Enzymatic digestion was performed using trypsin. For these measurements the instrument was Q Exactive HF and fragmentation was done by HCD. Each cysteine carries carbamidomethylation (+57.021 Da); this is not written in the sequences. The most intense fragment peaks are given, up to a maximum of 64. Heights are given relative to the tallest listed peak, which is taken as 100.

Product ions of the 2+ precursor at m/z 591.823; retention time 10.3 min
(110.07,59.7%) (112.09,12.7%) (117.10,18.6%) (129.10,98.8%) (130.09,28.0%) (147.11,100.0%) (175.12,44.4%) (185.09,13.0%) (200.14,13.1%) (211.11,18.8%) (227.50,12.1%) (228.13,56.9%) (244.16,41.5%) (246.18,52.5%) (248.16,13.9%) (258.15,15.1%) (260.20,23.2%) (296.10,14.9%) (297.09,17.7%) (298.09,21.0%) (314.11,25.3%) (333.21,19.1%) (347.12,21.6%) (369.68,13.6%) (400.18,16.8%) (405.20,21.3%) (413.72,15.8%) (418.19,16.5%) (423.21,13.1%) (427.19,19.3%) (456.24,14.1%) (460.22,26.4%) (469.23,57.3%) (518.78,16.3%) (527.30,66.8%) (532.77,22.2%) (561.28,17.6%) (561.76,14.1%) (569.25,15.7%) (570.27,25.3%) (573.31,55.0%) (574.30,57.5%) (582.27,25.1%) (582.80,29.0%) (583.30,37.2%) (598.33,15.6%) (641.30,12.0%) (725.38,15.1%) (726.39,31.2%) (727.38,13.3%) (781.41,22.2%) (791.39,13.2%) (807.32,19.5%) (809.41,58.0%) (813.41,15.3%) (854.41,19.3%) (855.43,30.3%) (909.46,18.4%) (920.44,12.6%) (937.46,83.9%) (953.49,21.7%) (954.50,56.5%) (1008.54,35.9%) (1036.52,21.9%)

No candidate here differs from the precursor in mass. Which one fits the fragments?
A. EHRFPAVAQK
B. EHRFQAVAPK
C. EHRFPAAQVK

C, that is, EHRFPAAQVK. The counts of b and y ions that match are 7 for A, 7 for B and 12 for C.

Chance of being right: 99%
Explained peaks: 110.07 immonium H, 112.09 immonium R-NH3, 129.10 y1-H2O, 130.09 y1-NH3, 147.11 y1, 246.18 y2, 369.68 b6²⁺, 405.20 b7²⁺, 423.21 b3, 469.23 b8²⁺, 518.78 b9²⁺, 527.30 y9²⁺, 570.27 b4, 583.30 parent-NH3²⁺, 781.41 a7, 791.39 b7-H2O, 809.41 b7, 909.46 a8, 920.44 b8-NH3, 937.46 b8, 1008.54 a9, 1036.52 b9